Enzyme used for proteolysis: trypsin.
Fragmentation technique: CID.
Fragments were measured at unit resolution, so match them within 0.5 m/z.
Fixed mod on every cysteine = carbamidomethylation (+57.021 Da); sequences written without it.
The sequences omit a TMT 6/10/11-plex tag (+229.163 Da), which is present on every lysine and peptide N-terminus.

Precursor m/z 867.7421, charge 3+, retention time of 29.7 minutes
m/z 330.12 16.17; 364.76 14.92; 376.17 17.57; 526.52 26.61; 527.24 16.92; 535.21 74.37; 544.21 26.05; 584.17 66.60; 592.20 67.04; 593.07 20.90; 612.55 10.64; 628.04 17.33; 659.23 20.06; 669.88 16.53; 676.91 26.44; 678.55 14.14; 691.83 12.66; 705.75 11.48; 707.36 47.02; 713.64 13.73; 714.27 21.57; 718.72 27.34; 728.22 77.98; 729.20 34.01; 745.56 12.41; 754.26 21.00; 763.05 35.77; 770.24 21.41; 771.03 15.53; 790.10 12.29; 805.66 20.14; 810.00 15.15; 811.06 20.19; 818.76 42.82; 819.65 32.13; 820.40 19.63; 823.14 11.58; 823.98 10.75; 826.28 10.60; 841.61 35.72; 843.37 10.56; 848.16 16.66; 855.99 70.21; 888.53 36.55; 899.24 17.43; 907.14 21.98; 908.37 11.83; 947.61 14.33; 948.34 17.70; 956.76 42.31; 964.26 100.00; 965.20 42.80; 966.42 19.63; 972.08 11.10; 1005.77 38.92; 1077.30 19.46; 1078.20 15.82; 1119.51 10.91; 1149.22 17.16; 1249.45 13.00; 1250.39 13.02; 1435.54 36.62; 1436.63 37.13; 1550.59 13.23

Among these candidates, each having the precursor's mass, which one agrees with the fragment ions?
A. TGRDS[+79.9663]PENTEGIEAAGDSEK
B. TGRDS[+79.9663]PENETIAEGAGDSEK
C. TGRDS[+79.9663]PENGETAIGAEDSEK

TGRDS[+79.9663]PENGETAIGAEDSEK, option C. The matched b and y ions number 16 for A, 15 for B and 24 for C.

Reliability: 98%
Identified fragments:
- 376.17: y1 +K
- 592.20: y3 +SE
- 707.36: y4 +D
- 907.14: y6 +AE
- 964.26: y7 +G
- 1077.30: y8 +I
- 1249.45: y10 +TA
- 1435.54: y12 +GE
- 888.53: y15²⁺ +PEN
- 972.08: y16²⁺ +S[+79.9663]
- 544.21: b3 +TGR
- 659.23: b4 +D
- 330.12: b4²⁺
- 826.28: b5 +S[+79.9663]
- 526.52: b7²⁺ +PE
- 584.17: b8²⁺ +N
- 676.91: b10²⁺ +GE
- 763.05: b12²⁺ +TA
- 848.16: b14²⁺ +IG
- 948.34: b16²⁺ +AE
- 1005.77: b17²⁺ +D
- 728.22: b5-H3PO4
- 364.76: b5-H3PO4²⁺
- 628.04: b10-H3PO4²⁺
- 678.55: b11-H3PO4²⁺
- 713.64: b12-H3PO4²⁺
- 770.24: b13-H3PO4²⁺
- 956.76: b17-H3PO4²⁺
- 593.07: y3 iso1
- 729.20: b5-H3PO4 iso1
- 965.20: y7 iso1
- 1078.20: y8 iso1
- 1436.63: y12 iso1